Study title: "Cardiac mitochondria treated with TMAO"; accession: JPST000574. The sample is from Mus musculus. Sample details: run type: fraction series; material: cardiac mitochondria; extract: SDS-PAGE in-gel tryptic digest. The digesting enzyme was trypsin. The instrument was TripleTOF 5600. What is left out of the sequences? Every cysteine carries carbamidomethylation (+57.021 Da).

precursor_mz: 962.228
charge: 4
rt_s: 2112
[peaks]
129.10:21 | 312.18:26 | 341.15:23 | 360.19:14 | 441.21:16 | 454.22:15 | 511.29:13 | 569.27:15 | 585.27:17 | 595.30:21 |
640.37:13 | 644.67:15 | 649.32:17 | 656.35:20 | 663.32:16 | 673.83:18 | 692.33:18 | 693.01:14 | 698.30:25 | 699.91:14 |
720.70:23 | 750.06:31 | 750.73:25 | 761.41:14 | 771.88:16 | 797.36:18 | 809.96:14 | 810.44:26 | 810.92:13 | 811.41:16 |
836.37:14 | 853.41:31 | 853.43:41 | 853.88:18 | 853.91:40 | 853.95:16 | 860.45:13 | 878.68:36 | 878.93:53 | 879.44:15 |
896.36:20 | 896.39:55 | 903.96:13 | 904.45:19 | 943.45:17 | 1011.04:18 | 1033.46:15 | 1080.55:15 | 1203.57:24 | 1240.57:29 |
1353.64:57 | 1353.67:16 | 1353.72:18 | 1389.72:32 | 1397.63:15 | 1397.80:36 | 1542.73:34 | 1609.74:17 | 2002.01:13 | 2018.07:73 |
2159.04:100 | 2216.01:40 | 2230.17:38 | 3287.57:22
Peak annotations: y2 (312.18), b5 (511.29), b6-H2O (656.35), y13²⁺ (771.88), b14²⁺ (809.96), y7 (896.39), y8 (1033.46), y10 (1203.57), y13 (1542.73)
Peptide: EGKPVYISLPHFLHASPDVSEPIEGLHPNEDEHR
Estimated confidence: uncertain, 60%